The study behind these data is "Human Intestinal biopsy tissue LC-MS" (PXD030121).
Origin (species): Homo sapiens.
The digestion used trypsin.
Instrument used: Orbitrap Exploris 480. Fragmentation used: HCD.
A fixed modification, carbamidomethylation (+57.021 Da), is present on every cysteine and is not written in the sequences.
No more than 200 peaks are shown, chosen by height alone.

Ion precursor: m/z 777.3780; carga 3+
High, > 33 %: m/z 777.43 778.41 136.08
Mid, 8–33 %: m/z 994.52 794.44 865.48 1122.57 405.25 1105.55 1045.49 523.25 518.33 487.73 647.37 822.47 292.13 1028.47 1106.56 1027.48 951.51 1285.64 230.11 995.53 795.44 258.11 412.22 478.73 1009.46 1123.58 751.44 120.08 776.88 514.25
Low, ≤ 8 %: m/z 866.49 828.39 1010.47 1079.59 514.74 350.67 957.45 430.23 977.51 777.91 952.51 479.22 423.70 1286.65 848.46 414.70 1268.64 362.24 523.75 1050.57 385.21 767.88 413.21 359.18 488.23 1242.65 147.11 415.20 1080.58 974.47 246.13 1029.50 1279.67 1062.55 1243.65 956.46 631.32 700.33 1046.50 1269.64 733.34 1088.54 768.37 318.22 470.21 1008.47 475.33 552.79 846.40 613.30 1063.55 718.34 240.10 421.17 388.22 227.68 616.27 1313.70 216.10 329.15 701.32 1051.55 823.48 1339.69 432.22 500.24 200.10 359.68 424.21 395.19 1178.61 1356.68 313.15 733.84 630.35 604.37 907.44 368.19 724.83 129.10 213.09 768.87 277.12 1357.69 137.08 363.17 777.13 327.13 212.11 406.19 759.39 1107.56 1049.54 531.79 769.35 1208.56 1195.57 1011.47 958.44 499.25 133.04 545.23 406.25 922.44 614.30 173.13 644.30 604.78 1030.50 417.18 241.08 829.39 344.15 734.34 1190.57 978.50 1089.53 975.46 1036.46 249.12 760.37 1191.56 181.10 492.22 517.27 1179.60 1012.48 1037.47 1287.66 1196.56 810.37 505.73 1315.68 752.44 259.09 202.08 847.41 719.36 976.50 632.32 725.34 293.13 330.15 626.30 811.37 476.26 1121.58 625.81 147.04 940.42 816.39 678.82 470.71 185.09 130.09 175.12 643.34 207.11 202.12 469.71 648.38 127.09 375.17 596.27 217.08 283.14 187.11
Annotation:
y(1)	147.11
y(2)	318.22
y(3)	405.25
y(4)	518.33
y(5)	647.37
y(6)	794.44
y(7)	865.48
y(8)	994.52
y(9)	1122.57
y(10)	1285.64
y(11)	1356.68
y(15)++	907.44
b(2)	230.11
b(4)	430.23
b(5)	517.27
b(7)	718.34
b(8)	846.40
b(10)	1045.49
b(11)	1208.56
y(1)-H2O	129.10
y(1)-NH3	130.09
y(3)-NH3	388.22
y(5)-NH3	630.35
y(7)-NH3	848.46
y(8)-H2O	976.50
y(8)-NH3	977.51
y(9)-NH3	1105.55
y(9)-H2O++	552.79
y(10)-NH3	1268.64
b(2)-H2O	212.11
b(2)-NH3	213.09
b(3)-H2O	313.15
b(4)-H2O	412.22
b(4)-NH3	413.21
b(5)-H2O	499.25
b(5)-NH3	500.24
b(6)-H2O	613.30
b(7)-H2O	700.33
b(7)-NH3	701.32
b(8)-H2O	828.39
b(9)-H2O	956.46
b(10)-H2O	1027.48
b(10)-NH3	1028.47
a(2)	202.12
internal-VS	187.11
internal-QA	200.10
internal-SN	202.08
internal-SQ	216.10
internal-QE-H2O	240.10
internal-FE-CO	249.12
internal-QE	258.11
internal-FE	277.12
internal-YQ	292.13
internal-QEA	329.15
internal-SQQ	344.15
internal-QAY	363.17
internal-YQE	421.17
imm(F)	120.08
imm(Y)	136.08
imm(Y) M+1	137.08
internal-YQ M+1	293.13
y(3) M+1	406.25
b(6)-H2O M+1	614.30
y(5) M+1	648.38
y(6) M+1	795.44
b(8) M+1	847.41
y(8) M+1	995.53
y(9)-NH3 M+1	1106.56
y(9)-NH3 M+2	1107.56
y(9) M+1	1123.58
y(10)-NH3 M+1	1269.64
y(10) M+1	1286.65
y(10) M+2	1287.66
Hits: {"QTTVSNSQQAYQEAFEISK[+43.0058]K": "90%"}
Chemical formula: C99H156N28O37
Backbone bonds with an ion: 16 of 19
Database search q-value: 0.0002
Measured neutral mass: 2329.112 Da